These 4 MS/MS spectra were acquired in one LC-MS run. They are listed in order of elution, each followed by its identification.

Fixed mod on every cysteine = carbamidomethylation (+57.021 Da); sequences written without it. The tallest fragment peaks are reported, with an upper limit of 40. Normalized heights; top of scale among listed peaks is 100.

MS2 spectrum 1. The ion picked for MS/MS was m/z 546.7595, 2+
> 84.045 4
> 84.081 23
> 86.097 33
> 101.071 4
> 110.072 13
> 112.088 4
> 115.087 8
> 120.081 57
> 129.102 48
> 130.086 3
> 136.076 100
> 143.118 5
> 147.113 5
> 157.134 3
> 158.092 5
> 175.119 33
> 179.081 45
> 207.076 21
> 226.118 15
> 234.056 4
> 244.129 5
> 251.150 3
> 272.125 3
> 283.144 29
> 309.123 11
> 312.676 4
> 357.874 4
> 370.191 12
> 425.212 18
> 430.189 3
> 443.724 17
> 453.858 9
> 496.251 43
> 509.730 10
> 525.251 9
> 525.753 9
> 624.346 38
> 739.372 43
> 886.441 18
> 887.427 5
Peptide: (carb)-YFDKASYR (0.99)
Mods: carbamylation on the N-terminus
Formula: C50H69N13O15
Mass error: +0.8 ppm
Backbone bonds with an ion: 6 of 7
Protein: Transketolase (TKT, P29401)
Protein's organism: Homo sapiens
Residues the ladder does not order: S6-Y7
Peak labels:
> 84.045 4 (none)
> 84.081 23 (imm. K-NH3)
> 86.097 33 (none)
> 101.071 4 (none)
> 110.072 13 (none)
> 112.088 4 (imm. R-NH3)
> 115.087 8 (none)
> 120.081 57 (imm. F)
> 129.102 48 (none)
> 130.086 3 (none)
> 136.076 100 (imm. Y)
> 143.118 5 (none)
> 147.113 5 (none)
> 157.134 3 (none)
> 158.092 5 (y1-NH3)
> 175.119 33 (y1)
> 179.081 45 (a1)
> 207.076 21 (b1)
> 226.118 15 (none)
> 234.056 4 (none)
> 244.129 5 (int DK)
> 251.150 3 (none)
> 272.125 3 (none)
> 283.144 29 (none)
> 309.123 11 (none)
> 312.676 4 (y5^2)
> 357.874 4 (none)
> 370.191 12 (y6^2)
> 425.212 18 (y3)
> 430.189 3 (none)
> 443.724 17 (y7^2)
> 453.858 9 (none)
> 496.251 43 (y4)
> 509.730 10 (none)
> 525.251 9 (none)
> 525.753 9 (none)
> 624.346 38 (y5)
> 739.372 43 (y6)
> 886.441 18 (y7)
> 887.427 5 (none)

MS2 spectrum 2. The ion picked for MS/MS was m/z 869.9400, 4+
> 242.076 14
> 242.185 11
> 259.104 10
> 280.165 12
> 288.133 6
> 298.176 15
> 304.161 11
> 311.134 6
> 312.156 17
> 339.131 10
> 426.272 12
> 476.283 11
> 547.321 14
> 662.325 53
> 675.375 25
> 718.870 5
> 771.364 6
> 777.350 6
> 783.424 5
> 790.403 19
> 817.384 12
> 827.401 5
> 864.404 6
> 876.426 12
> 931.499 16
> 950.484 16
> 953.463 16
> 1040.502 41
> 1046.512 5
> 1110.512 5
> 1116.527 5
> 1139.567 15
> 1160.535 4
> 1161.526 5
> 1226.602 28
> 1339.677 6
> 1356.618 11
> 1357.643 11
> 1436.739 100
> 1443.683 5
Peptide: (carb)-QSPVDIDTHTAKYDPSLKPLSVSYDQATSLR isolated at M+1 (0.90)
Mods: carbamylation on the N-terminus
Formula: C151H239N41O53
Backbone bonds with an ion: 12 of 30
Protein: Carbonic anhydrase 2 (CA2, P00918)
Protein's organism: Homo sapiens
Residues the ladder does not order: Q1-S2, P3-D14, P15-K18, T28-R31
Peak labels:
> 242.076 14 (b2-NH3)
> 242.185 11 (int LK)
> 259.104 10 (b2)
> 280.165 12 (int PSL-H2O)
> 288.133 6 (none)
> 298.176 15 (int PSL)
> 304.161 11 (none)
> 311.134 6 (none)
> 312.156 17 (int PVD)
> 339.131 10 (b3-NH3)
> 426.272 12 (int PSLK)
> 476.283 11 (y4)
> 547.321 14 (y5)
> 662.325 53 (none)
> 675.375 25 (y6)
> 718.870 5 (y13^2)
> 771.364 6 (none)
> 777.350 6 (none)
> 783.424 5 (none)
> 790.403 19 (y7)
> 817.384 12 (none)
> 827.401 5 (none)
> 864.404 6 (none)
> 876.426 12 (none)
> 931.499 16 (y17^2)
> 950.484 16 (none)
> 953.463 16 (y8)
> 1040.502 41 (y9)
> 1046.512 5 (none)
> 1110.512 5 (none)
> 1116.527 5 (none)
> 1139.567 15 (y10)
> 1160.535 4 (none)
> 1161.526 5 (none)
> 1226.602 28 (y11)
> 1339.677 6 (y12)
> 1356.618 11 (none)
> 1357.643 11 (none)
> 1436.739 100 (y13)
> 1443.683 5 (none)

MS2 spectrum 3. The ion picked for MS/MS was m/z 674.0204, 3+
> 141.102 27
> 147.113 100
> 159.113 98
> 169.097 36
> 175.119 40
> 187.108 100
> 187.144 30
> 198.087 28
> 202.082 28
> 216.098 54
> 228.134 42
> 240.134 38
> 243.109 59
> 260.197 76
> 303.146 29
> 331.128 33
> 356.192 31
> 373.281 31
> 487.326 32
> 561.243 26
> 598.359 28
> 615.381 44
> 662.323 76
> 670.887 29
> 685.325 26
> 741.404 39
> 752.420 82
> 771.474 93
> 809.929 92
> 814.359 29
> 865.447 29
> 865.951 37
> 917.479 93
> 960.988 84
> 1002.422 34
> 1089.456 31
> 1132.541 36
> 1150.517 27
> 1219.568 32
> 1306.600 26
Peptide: VSSQDYGRDLQGVQNLLK (0.99)
Mods: none
Formula: C86H142N26O30
Mass error: +0.4 ppm
Backbone bonds with an ion: 12 of 17
Protein: Spectrin alpha chain, erythrocytic 1 (SPTA1, P02549)
Protein's organism: Homo sapiens
Residues the ladder does not order: S3-Q4, G7-Q11
Peak labels:
> 141.102 27 (none)
> 147.113 100 (y1)
> 159.113 98 (a2)
> 169.097 36 (b2-H2O)
> 175.119 40 (none)
> 187.108 100 (b2)
> 187.144 30 (y3^2)
> 198.087 28 (int SQ-H2O)
> 202.082 28 (none)
> 216.098 54 (int SQ)
> 228.134 42 (int VQ)
> 240.134 38 (none)
> 243.109 59 (int QN)
> 260.197 76 (y2)
> 303.146 29 (none)
> 331.128 33 (int SQD)
> 356.192 31 (int QNL)
> 373.281 31 (y3)
> 487.326 32 (y4)
> 561.243 26 (none)
> 598.359 28 (y5-NH3)
> 615.381 44 (y5)
> 662.323 76 (none)
> 670.887 29 (y12^2)
> 685.325 26 (none)
> 741.404 39 (none)
> 752.420 82 (y13^2)
> 771.474 93 (y7)
> 809.929 92 (y14^2)
> 814.359 29 (none)
> 865.447 29 (y15-NH3^2)
> 865.951 37 (y15-NH3^2 M+1)
> 917.479 93 (y16^2)
> 960.988 84 (y17^2)
> 1002.422 34 (none)
> 1089.456 31 (none)
> 1132.541 36 (none)
> 1150.517 27 (none)
> 1219.568 32 (none)
> 1306.600 26 (b12)

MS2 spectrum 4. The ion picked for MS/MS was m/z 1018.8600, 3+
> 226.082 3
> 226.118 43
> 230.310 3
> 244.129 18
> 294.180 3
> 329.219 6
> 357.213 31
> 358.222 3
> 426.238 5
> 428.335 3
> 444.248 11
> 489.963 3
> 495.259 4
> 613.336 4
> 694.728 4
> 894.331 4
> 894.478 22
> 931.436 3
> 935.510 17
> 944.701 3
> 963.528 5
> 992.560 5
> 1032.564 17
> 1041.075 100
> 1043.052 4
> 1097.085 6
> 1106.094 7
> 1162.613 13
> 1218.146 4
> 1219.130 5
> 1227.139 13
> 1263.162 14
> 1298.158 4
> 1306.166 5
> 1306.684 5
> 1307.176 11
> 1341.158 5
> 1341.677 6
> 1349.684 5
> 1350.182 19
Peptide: (carb)-SLLSSAENEPPVPLVSNWRPPQPINNR (0.90)
Mods: carbamylation on the N-terminus
Formula: C134H212N40O42
Mass error: -3.3 ppm
Backbone bonds with an ion: 10 of 26
Protein: Carbonic anhydrase 3 (CA3, P07451)
Protein's organism: Homo sapiens
Residues the ladder does not order: S1-L2, S5-A6, N8-E9, P11-V12, P13-R19, P20-Q22, P23-R27
Peak labels:
> 226.082 3 (none)
> 226.118 43 (b2-H2O)
> 230.310 3 (none)
> 244.129 18 (b2)
> 294.180 3 (int PPV)
> 329.219 6 (a3)
> 357.213 31 (b3)
> 358.222 3 (none)
> 426.238 5 (b4-H2O)
> 428.335 3 (none)
> 444.248 11 (b4)
> 489.963 3 (none)
> 495.259 4 (none)
> 613.336 4 (y5)
> 694.728 4 (none)
> 894.331 4 (none)
> 894.478 22 (y15^2)
> 931.436 3 (none)
> 935.510 17 (y8)
> 944.701 3 (none)
> 963.528 5 (none)
> 992.560 5 (y17^2)
> 1032.564 17 (y18-NH3^2)
> 1041.075 100 (y18^2)
> 1043.052 4 (none)
> 1097.085 6 (y19-NH3^2)
> 1106.094 7 (none)
> 1162.613 13 (y20^2)
> 1218.146 4 (y21-H2O^2)
> 1219.130 5 (none)
> 1227.139 13 (y21^2)
> 1263.162 14 (none)
> 1298.158 4 (none)
> 1306.166 5 (y23^2)
> 1306.684 5 (none)
> 1307.176 11 (none)
> 1341.158 5 (y24-NH3^2)
> 1341.677 6 (none)
> 1349.684 5 (y24^2)
> 1350.182 19 (none)

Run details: Species sampled: Homo sapiens. Recorded for this sample: material: lung tissue; clinical group: adjacent non-tumor lung; method: label-free LC-MS/MS, Q Exactive, basic reversed-phase fractionation; fraction: bRPLC fraction 12. Digestion enzyme: trypsin. Fragmented by HCD.